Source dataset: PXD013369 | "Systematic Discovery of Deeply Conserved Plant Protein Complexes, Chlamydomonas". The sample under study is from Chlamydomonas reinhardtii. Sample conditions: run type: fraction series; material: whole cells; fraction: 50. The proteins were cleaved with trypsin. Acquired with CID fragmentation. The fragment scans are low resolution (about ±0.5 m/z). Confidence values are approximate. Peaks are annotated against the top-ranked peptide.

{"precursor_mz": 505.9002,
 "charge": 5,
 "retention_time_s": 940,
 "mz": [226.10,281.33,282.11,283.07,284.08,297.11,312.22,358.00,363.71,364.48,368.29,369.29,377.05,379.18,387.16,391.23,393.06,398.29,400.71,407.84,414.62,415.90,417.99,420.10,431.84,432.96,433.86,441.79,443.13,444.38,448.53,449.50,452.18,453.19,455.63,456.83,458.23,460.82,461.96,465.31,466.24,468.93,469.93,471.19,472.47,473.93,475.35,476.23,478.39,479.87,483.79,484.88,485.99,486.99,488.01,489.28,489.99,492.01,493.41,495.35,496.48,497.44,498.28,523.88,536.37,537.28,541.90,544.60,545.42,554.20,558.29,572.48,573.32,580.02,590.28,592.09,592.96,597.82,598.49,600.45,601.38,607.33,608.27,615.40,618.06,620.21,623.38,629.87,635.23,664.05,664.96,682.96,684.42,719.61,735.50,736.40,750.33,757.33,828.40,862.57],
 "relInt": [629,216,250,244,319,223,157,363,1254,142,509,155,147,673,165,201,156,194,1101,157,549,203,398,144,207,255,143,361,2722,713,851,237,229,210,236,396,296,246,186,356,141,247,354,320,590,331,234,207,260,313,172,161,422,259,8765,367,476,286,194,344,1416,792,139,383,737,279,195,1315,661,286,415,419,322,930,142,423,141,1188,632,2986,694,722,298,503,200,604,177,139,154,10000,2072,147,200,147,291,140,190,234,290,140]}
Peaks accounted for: b3 at 297.11, b13³⁺ at 400.71, y14³⁺ at 443.13, b5 at 465.31, b5 M+1 at 466.24, b11²⁺ at 488.01, y11²⁺ at 544.60, y12²⁺ at 580.02, y19³⁺ at 597.82, b13²⁺ at 600.45, b7 at 607.33, b7 M+1 at 608.27, y14²⁺ at 664.05, b8 at 735.50, b8 M+1 at 736.40
First choice: APKPAAAKPAAPQPAAPKPAAPKPGPK (0.99)
Formula: C117H193N33O29
Precursor mass error: +0.2 ppm
Share of listed intensity explained: 50%
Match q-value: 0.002
Protein: Uncharacterized protein (CHLRE_06g285401v5, A0A2K3DPX1)
Position in protein: 151-177
Taxon: Chlamydomonas reinhardtii
Precursor neutral mass: 2524.465 Da
Termini: one end was not made by the enzyme
Residues whose order the peaks leave open: A1-K3, P4-A5, P9-A11, P12-Q13, P14-A15, P17-K27